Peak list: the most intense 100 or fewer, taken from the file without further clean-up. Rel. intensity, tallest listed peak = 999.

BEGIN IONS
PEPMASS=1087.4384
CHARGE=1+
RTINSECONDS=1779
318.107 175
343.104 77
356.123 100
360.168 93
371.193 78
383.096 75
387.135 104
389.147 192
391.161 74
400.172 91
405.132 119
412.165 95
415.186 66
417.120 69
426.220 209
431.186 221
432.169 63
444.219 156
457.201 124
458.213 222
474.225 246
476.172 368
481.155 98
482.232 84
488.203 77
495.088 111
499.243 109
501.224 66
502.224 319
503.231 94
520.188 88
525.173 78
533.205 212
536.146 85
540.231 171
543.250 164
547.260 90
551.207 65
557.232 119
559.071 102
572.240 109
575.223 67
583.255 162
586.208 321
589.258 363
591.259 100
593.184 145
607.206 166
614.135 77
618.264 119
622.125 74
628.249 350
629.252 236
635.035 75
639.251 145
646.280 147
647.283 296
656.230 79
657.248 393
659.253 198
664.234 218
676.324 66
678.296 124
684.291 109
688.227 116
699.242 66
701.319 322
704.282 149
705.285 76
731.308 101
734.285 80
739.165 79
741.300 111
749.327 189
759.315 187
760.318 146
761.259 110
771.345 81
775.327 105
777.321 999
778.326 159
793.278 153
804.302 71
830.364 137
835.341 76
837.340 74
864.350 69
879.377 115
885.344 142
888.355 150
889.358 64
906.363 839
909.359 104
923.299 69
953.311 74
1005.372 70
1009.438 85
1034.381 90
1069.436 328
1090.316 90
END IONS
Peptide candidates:
1. MADIASGMEY, 99%
Modifications: none
Elemental formula: C45H70N10O17S2
Explained intensity: 38%
Bonds covered: 8 of 9
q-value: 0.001
Species: Homo sapiens
Precursor neutral mass: 1086.431 Da
Order not fixed by the main ion series: M1-A2
Peaks accounted for: 318.107: b(3), 371.193: int. ADIA, 405.132: int. SGME, 431.186: b(4), 474.225: a(5), 502.224: b(5), 503.231: b(5) M+1, 586.208: y(5), 589.258: b(6), 639.251: y(6)-H2O, 646.280: b(7), 657.248: y(6), 749.327: a(8), 759.315: b(8)-H2O, 760.318: b(8)-H2O M+1, 777.321: b(8), 778.326: b(8) M+1, 885.344: y(8), 888.355: b(9)-H2O, 889.358: b(9)-H2O M+1, 906.363: b(9), 1069.436: precursor-H2O

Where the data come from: Origin (species): Homo sapiens. The sample: material: pleural effusion cells; clinical group: epithelioid malignant pleural mesothelioma; extract: HLA class I peptides (W6/32 immunoprecipitation). The peptides were not produced by a protease digestion step. The instrument in this experiment was Bruker Daltonics timsTOF series.